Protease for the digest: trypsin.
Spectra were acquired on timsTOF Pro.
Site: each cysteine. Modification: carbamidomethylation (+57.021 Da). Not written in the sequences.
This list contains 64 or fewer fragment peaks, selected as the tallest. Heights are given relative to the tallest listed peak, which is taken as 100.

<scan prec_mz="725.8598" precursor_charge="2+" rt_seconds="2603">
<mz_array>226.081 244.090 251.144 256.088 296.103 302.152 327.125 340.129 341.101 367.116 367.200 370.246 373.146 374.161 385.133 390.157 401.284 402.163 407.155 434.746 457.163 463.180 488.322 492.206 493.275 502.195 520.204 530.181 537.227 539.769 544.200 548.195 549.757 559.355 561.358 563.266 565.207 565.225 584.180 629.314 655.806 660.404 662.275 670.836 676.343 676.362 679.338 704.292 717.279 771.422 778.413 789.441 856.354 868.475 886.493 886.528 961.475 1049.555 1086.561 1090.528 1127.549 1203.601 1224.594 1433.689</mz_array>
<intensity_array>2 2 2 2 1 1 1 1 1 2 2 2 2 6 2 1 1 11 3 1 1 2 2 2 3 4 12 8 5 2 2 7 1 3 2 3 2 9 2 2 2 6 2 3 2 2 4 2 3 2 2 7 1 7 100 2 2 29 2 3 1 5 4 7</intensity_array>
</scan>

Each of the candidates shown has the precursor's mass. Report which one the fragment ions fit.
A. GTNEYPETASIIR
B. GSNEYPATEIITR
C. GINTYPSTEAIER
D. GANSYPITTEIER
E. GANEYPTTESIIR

A - GTNEYPETASIIR. b and y ion matches: 10 for A, 0 for B, 0 for C, 0 for D and 2 for E.

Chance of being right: 99%
Marked peaks: 226.081 NE-H2O internal, 244.090 NE internal, 256.088 b3-NH3, 385.133 b4-NH3, 401.284 y3, 402.163 b4, 407.155 NEY internal, 434.746 y8-H2O²⁺, 488.322 y4, 537.227 a5, 548.195 b5-NH3, 559.355 y5, 565.225 b5, 660.404 y6, 662.275 b6, 771.422 y7-H2O, 789.441 y7, 868.475 y8-H2O, 886.493 y8, 1049.555 y9